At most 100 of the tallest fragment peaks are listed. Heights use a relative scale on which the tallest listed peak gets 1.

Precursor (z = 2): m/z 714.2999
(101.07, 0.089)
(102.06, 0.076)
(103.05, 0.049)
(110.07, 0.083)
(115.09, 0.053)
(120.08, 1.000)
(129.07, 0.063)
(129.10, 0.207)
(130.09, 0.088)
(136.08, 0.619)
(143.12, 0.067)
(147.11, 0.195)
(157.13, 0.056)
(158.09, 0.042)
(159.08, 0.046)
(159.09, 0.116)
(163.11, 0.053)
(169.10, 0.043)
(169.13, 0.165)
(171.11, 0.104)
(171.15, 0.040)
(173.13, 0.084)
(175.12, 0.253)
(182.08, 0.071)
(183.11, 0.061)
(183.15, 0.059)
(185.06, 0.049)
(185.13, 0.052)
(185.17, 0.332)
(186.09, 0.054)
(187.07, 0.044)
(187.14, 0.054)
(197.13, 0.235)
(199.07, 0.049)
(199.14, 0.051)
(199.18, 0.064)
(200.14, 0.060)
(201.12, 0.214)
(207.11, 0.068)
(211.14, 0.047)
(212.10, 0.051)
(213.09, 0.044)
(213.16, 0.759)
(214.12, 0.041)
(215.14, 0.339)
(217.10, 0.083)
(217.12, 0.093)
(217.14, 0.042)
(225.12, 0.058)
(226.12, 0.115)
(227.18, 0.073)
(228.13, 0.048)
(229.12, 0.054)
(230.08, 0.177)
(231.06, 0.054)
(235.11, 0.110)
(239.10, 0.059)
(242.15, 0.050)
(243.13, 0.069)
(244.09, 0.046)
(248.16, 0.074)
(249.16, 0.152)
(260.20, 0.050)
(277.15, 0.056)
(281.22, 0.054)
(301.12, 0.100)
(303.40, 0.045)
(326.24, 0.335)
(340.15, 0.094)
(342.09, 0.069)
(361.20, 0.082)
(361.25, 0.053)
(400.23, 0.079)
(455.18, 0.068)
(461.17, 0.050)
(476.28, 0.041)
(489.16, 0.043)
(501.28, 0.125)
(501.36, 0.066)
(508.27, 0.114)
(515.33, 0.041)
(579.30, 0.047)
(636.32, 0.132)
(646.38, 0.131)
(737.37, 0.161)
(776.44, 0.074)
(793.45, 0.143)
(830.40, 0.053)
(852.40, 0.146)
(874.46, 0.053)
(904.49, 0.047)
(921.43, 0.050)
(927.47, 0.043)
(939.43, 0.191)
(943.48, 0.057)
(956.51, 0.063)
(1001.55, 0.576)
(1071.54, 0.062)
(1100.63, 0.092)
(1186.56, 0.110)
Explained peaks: 175.12 (y1 +R), 361.20 (y2 +W), 508.27 (y3 +F), 579.30 (y4 +A), 636.32 (y5 +G), 737.37 (y6 +T), 852.40 (y7 +D), 939.43 (y8 +S), 342.09 (b3 +(pyro)-QDD), 489.16 (b4 +F), 158.09 (y1-NH3), 921.43 (y8-H2O), 199.07 (a2), 461.17 (a4), 101.07 (imm(Q)), 120.08 (imm(F)), 159.09 (imm(W))
Shortlist: {"(pyro)-QDDFSDTGAFWR": 0.99}
PTMs: cyclisation to pyroglutamate on the N-terminus
Elemental formula: C64H82N16O22
Calculated monoisotopic mass: 1426.5790 Da
Precursor mass error: +4.4 ppm
Intensity explained: 23%
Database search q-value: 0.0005
Measured neutral mass: 1426.585 Da
Residues the ladder does not order: Q1-D3

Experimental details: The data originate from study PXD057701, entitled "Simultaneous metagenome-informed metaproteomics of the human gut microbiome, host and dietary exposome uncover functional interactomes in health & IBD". Species listed for the study: Homo sapiens and Mus musculus. Peptides were generated by digestion with trypsin. Fragment ions were generated by HCD.